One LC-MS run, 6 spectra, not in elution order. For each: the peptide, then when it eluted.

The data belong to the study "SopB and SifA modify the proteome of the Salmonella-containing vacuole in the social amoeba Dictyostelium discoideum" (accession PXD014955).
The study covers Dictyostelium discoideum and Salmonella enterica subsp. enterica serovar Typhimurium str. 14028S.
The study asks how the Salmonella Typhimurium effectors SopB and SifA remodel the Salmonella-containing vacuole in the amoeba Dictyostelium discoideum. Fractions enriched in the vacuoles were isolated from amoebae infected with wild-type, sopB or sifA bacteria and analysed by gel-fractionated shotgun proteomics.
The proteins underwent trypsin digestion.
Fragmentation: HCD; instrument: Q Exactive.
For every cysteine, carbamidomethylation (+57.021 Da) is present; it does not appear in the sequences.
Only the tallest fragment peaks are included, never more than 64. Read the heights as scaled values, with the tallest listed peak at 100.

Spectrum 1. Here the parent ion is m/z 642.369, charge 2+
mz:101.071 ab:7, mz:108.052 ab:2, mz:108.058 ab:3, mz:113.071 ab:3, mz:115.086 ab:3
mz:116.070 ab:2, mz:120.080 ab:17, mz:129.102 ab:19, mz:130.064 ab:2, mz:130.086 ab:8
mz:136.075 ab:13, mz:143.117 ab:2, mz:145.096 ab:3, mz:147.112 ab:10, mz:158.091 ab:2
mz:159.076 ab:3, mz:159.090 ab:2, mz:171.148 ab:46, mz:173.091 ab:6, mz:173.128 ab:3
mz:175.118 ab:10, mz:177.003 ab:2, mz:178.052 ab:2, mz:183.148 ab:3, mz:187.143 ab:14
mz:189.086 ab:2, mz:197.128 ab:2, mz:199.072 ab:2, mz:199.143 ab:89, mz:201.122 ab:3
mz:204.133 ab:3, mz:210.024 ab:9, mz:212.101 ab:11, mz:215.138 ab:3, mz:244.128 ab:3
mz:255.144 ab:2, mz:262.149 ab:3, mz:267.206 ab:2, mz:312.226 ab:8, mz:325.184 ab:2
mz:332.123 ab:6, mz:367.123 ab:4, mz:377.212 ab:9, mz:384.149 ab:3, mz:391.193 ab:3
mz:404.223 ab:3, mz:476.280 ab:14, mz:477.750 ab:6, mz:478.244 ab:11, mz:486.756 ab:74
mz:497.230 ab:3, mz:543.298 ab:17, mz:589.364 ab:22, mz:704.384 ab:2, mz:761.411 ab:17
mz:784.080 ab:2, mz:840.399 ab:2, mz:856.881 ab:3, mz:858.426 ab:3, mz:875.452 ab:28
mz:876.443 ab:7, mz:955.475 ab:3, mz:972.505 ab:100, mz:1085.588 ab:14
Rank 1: VVLPNGDIVTTR [0.99]
Explained peaks:
175.12 → y1
377.21 → y3
476.28 → y4
589.36 → y5
704.38 → y6
761.41 → y7
875.45 → y8
972.51 → y9
486.76 → y9^2+
1085.59 → y10
543.30 → y10^2+
199.14 → b2
312.23 → b3
158.09 → y1-NH3
858.43 → y8-NH3
955.48 → y9-NH3
477.75 → y9-H2O^2+
478.24 → y9-NH3^2+
171.15 → a2
173.13 → internal-VT-CO
201.12 → internal-VT
212.10 → internal-PN
325.18 → internal-LPN
384.15 → internal-PNGD
497.23 → internal-PNGDI
Recorded at 13.0 min

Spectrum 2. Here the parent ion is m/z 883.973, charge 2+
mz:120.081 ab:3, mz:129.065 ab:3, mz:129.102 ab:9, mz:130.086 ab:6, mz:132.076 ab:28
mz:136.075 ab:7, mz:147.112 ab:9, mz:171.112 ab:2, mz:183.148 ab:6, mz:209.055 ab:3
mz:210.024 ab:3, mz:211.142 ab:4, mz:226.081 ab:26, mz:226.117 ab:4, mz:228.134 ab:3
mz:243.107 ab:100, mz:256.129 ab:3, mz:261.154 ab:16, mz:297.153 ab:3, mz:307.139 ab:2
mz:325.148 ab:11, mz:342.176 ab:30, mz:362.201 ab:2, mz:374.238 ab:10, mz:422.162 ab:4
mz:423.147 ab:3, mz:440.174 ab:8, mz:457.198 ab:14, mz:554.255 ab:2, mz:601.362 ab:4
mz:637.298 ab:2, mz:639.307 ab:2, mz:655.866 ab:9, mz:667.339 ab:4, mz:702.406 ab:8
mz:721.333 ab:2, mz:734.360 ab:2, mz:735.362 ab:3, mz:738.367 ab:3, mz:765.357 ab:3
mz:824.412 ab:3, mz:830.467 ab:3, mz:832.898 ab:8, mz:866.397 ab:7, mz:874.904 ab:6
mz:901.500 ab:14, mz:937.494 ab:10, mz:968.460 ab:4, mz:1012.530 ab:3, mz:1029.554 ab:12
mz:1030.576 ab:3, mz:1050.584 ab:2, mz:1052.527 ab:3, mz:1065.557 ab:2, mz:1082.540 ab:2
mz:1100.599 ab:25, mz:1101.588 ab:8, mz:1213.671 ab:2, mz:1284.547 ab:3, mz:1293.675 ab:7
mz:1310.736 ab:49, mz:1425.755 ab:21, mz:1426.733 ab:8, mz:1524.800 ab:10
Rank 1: NQVDPIAQAQTNIINK [0.99]
Explained peaks:
147.11 → y1
261.15 → y2
374.24 → y3
601.36 → y5
702.41 → y6
830.47 → y7
901.50 → y8
1029.55 → y9
1100.60 → y10
1213.67 → y11
1310.74 → y12
655.87 → y12^2+
1425.76 → y13
1524.80 → y14
243.11 → b2
342.18 → b3
457.20 → b4
554.26 → b5
667.34 → b6
738.37 → b7
129.10 → y1-H2O
130.09 → y1-NH3
1012.53 → y9-NH3
226.08 → b2-NH3
325.15 → b3-NH3
440.17 → b4-NH3
721.33 → b7-NH3
183.15 → internal-PI-CO
211.14 → internal-PI
228.13 → internal-QV
Recorded at 13.5 min

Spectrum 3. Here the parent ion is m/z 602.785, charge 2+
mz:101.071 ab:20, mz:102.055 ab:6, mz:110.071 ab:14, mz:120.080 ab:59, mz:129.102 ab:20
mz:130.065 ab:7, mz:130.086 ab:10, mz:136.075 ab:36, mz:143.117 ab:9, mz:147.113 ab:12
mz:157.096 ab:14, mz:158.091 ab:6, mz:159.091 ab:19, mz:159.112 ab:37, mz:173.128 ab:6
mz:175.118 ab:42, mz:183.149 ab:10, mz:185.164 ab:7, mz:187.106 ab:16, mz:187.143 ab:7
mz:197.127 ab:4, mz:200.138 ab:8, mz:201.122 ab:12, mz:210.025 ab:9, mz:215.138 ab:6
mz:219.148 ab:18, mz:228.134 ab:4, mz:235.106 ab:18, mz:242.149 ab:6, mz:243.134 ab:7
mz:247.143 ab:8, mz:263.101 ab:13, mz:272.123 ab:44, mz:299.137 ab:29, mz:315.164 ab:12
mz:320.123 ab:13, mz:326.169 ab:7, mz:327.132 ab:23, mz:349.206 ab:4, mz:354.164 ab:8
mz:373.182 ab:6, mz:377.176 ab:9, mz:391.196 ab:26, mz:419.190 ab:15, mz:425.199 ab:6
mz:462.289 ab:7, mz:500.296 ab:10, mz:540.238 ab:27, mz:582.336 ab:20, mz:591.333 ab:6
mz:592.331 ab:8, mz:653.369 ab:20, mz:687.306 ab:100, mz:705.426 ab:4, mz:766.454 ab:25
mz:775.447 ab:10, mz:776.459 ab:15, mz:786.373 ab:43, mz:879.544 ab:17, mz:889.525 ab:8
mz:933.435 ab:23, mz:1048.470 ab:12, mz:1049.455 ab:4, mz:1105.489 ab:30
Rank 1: VGDFVFYSDR [0.99]
Explained peaks:
175.12 → y1
377.18 → y3
540.24 → y4
687.31 → y5
786.37 → y6
933.44 → y7
1048.47 → y8
1105.49 → y9
157.10 → b2
272.12 → b3
419.19 → b4
158.09 → y1-NH3
129.10 → a2
391.20 → a4
219.15 → internal-FV-CO
235.11 → internal-DF-CO
247.14 → internal-FV
263.10 → internal-DF
320.12 → internal-GDF
120.08 → immonium F
136.08 → immonium Y
Recorded at 14.8 min

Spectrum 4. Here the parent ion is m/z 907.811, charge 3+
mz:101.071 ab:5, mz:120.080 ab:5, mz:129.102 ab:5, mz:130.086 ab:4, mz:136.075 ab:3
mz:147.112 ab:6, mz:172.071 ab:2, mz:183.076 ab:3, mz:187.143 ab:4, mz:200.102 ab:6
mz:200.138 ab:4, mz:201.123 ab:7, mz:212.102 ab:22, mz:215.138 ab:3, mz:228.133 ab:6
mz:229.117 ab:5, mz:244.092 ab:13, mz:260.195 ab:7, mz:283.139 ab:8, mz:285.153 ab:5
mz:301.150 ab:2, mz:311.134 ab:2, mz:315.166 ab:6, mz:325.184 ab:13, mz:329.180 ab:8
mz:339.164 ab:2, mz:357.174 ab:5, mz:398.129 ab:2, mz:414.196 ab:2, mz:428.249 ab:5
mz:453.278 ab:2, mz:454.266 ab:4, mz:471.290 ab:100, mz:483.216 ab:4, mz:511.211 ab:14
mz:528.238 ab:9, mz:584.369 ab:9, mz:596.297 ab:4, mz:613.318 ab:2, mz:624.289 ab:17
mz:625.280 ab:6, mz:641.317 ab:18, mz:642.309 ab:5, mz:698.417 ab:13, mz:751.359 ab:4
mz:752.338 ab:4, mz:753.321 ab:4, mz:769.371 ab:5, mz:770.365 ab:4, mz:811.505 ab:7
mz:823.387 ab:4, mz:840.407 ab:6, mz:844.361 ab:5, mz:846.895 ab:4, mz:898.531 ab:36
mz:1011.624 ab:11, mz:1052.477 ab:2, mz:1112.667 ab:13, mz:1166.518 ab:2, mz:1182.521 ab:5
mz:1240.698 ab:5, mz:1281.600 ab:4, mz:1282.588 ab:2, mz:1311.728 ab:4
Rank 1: AGDIGNIQANGGNVEAQTISLNIPNIK [0.99]
Explained peaks:
147.11 → y1
260.20 → y2
471.29 → y4
584.37 → y5
698.42 → y6
811.51 → y7
898.53 → y8
1011.62 → y9
1112.67 → y10
1240.70 → y11
244.09 → b3
357.17 → b4
414.20 → b5
528.24 → b6
641.32 → b7
769.37 → b8
840.41 → b9
1182.52 → b13
1281.60 → b14
129.10 → y1-H2O
130.09 → y1-NH3
453.28 → y4-H2O
454.27 → y4-NH3
339.16 → b4-H2O
511.21 → b6-NH3
624.29 → b7-NH3
751.36 → b8-H2O
823.39 → b9-NH3
101.07 → a2
329.18 → a4
172.07 → internal-GN
187.14 → internal-TI-CO
200.10 → internal-QA
200.14 → internal-NI-CO
201.12 → internal-IS
212.10 → internal-PN
215.14 → internal-TI
228.13 → internal-NI
229.12 → internal-DI
283.14 → internal-AQT-H2O
285.15 → internal-IGN
301.15 → internal-AQT
315.17 → internal-SLN
325.18 → internal-NIP
428.25 → internal-ISLN
Recorded at 18.7 min

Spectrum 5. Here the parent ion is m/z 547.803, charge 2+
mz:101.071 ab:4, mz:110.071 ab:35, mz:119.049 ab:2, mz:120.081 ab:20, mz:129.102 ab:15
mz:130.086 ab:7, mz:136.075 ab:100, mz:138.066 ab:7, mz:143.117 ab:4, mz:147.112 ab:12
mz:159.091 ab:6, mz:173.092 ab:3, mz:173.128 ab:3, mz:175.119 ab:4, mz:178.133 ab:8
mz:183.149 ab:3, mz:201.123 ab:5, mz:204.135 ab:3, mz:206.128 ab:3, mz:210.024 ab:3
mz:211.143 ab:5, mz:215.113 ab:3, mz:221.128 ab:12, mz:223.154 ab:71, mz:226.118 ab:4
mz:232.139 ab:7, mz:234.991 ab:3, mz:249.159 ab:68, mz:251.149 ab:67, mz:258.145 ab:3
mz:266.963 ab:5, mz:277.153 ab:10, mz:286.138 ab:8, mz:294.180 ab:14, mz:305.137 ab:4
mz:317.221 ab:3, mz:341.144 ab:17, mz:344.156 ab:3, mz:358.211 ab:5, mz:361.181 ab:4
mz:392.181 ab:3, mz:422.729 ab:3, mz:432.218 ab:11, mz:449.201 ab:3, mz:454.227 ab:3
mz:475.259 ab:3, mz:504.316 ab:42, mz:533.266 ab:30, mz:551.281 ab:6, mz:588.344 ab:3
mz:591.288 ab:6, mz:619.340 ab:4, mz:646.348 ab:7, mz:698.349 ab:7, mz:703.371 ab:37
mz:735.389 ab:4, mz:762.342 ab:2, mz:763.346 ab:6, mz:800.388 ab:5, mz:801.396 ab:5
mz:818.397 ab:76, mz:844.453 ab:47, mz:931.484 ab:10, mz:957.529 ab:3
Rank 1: HLPQDPLFK [0.99]
Explained peaks:
147.11 → y1
294.18 → y2
504.32 → y4
619.34 → y5
844.45 → y7
422.73 → y7^2+
957.53 → y8
251.15 → b2
591.29 → b5
129.10 → y1-H2O
130.09 → y1-NH3
277.15 → y2-NH3
223.15 → a2
341.14 → internal-PQD
358.21 → internal-PLF
454.23 → internal-LPQD
551.28 → internal-PQDPL
698.35 → internal-PQDPLF
101.07 → immonium Q
110.07 → immonium H
120.08 → immonium F
Recorded at 10.5 min

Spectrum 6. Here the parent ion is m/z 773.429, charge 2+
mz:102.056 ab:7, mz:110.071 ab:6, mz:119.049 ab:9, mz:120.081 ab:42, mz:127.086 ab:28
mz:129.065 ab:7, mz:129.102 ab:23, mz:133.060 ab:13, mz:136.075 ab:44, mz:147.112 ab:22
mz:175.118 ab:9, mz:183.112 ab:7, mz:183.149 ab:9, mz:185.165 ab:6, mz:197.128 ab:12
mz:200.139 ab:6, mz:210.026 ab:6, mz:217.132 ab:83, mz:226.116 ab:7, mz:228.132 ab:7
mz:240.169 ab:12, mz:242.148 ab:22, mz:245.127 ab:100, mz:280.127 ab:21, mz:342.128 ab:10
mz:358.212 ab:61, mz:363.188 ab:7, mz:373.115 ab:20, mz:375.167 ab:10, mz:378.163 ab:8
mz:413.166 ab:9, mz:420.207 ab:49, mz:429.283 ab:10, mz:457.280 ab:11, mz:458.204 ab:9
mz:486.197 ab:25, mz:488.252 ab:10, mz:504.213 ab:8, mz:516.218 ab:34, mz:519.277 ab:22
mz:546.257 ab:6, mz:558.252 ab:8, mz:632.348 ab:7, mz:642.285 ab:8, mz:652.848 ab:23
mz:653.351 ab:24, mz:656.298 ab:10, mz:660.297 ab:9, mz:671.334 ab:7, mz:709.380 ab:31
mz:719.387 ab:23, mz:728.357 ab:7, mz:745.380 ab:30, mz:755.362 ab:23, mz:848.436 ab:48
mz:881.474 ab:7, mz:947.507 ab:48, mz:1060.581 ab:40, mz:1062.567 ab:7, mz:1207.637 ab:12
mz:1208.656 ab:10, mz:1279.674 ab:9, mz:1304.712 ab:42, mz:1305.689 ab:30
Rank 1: GAIPFLVESLVGTDK [0.99]
Explained peaks:
147.11 → y1
363.19 → y3
420.21 → y4
519.28 → y5
719.39 → y7
848.44 → y8
947.51 → y9
1060.58 → y10
1207.64 → y11
1304.71 → y12
652.85 → y12^2+
129.07 → b2
242.15 → b3
129.10 → y1-H2O
358.21 → internal-IPF
457.28 → internal-PFLV
102.06 → immonium E
120.08 → immonium F
653.35 → y12^2+ iso1
Recorded at 21.6 min